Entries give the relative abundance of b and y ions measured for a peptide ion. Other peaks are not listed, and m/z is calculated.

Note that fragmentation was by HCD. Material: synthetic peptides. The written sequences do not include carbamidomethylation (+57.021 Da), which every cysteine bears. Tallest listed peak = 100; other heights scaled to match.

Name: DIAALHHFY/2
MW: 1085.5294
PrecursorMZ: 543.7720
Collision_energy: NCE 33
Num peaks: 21
182.081 13 y1
229.118 97 b2
300.155 53 b3
302.137 2 y4²⁺
329.150 19 y2
358.679 10 y5²⁺
371.193 21 b4
379.701 3 b7²⁺
394.198 13 y6²⁺
429.716 43 y7²⁺
453.235 4 b8²⁺
466.208 81 y3
484.277 4 b5
486.259 7 y8²⁺
603.267 41 y4
621.336 11 b6
716.352 25 y5
758.394 19 b7
787.389 44 y6
858.426 100 y7
905.463 3 b8

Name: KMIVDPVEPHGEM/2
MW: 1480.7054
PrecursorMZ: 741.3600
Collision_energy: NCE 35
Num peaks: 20
150.058 5 y1
260.143 18 b2
336.122 1 y3
373.227 28 b3
472.295 16 b4
473.181 32 y4
570.234 100 y5
573.802 4 b10²⁺
587.322 30 b5
602.313 5 b11²⁺
666.834 7 b12²⁺
684.375 3 b6
699.277 13 y6
783.443 7 b7
895.398 53 y8
912.486 18 b8
1010.425 14 y9
1109.493 9 y10
1222.577 9 y11
1353.618 4 y12

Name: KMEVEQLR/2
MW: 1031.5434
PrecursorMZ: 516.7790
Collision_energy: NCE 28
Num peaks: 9
175.119 11 y1
260.143 14 b2
389.185 7 b3
416.262 11 y3
488.254 7 b4
545.304 21 y4
644.373 32 y5
773.415 89 y6
904.456 100 y7

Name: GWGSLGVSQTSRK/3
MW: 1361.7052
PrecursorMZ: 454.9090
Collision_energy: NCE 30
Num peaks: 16
147.113 5 y1
244.108 42 b2
301.130 1 b3
353.696 13 y6²⁺
390.246 6 y3
403.230 7 y7²⁺
431.741 40 y8²⁺
488.283 27 y9²⁺
491.294 16 y4
531.799 8 y10²⁺
560.309 100 y11²⁺
619.352 16 y5
706.384 78 y6
805.453 14 y7
862.474 47 y8
975.558 4 y9

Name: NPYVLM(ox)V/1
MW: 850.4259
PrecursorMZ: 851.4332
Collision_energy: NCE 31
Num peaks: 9
212.103 29 b2
265.122 22 y2
375.166 100 b3
378.206 19 y3
474.235 46 b4
477.274 3 y4
587.319 15 b5
734.354 6 b6
737.390 7 y6

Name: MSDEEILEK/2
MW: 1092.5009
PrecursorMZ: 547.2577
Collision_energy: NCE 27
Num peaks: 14
147.113 7 y1
219.080 27 b2
276.155 8 y2
334.107 5 b3
389.239 14 y3
463.149 2 b4
481.737 3 y8²⁺
502.324 8 y4
592.192 3 b5
631.366 11 y5
705.276 2 b6
760.409 14 y6
875.436 58 y7
962.468 100 y8

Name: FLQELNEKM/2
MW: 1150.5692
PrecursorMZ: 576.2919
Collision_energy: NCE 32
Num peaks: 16
150.058 15 y1
261.123 5 y4²⁺
261.160 57 b2
278.153 46 y2
317.665 3 y5²⁺
389.218 19 b3
407.196 18 y3
446.216 8 y7²⁺
502.758 5 y8²⁺
518.261 11 b4
521.239 47 y4
631.345 3 b5
634.323 46 y5
763.365 67 y6
891.424 100 y7
1004.508 25 y8

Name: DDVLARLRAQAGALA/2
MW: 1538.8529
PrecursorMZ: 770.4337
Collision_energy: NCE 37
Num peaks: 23
203.139 14 y2
231.061 11 b2
330.130 22 b3
443.214 5 b4
470.272 5 b8²⁺
505.791 3 b9²⁺
513.812 2 y10²⁺
514.251 1 b5
549.331 3 y11²⁺
569.820 3 b10²⁺
605.339 1 b11²⁺
605.873 4 y12²⁺
633.849 4 b12²⁺
655.407 100 y13²⁺
669.368 9 b13²⁺
670.352 4 b6
712.920 38 y14²⁺
725.910 6 b14²⁺
757.432 4 y8
783.436 2 b7
870.516 8 y9
1010.574 2 b9
1097.654 1 y11

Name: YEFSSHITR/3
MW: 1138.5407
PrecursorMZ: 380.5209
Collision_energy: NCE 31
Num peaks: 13
175.119 36 y1
263.658 89 y4²⁺
276.167 59 y2
293.113 14 b2
307.174 46 y5²⁺
350.690 54 y6²⁺
389.251 98 y3
424.225 31 y7²⁺
488.746 2 y8²⁺
526.310 49 y4
613.342 62 y5
700.374 100 y6
847.442 6 y7